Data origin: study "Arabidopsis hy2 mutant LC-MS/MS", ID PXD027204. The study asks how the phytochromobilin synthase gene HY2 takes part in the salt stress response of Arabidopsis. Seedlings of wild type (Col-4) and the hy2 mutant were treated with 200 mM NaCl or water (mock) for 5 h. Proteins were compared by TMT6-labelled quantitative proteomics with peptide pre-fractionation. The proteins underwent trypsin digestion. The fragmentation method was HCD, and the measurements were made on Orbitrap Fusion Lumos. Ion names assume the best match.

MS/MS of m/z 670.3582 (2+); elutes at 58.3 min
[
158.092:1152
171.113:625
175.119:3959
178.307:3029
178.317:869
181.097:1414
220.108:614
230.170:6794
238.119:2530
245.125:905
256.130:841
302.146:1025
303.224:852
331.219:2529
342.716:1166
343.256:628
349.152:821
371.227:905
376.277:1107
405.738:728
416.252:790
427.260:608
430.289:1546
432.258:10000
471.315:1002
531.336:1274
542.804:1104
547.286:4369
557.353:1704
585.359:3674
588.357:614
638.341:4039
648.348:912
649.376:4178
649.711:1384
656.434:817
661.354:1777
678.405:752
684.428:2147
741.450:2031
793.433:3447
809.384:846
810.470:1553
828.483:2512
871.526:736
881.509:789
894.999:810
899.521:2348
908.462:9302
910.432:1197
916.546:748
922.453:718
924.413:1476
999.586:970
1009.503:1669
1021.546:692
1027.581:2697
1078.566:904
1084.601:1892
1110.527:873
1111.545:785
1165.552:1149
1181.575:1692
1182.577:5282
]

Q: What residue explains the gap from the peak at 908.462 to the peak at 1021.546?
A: The difference is 113.084, which corresponds to leucine or isoleucine (L/I), residue mass 113.084.

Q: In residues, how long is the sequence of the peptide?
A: 10 amino acid residues.

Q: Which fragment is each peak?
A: 432.26 y4+; 908.46 b6+; 230.17 cleaved tag; 547.29 y5+; 175.12 y1+; 793.43 b5+; 331.22 b1+; 661.35 p-H2O++; 1009.50 y9+; 430.29 b2+; 531.34 b3+; 910.43 y8+; 158.09 y1-NH3+; 302.15 y3-NH3+; 245.13 y2-NH3+; 1078.57 b8+; 303.22 a1+; 809.38 y7+; 678.41 b4+; 1021.55 b7+

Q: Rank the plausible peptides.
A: {"[+229.1629]-TVTFDDLGSR": 0.99}

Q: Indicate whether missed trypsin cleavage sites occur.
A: Missed cleavages: none.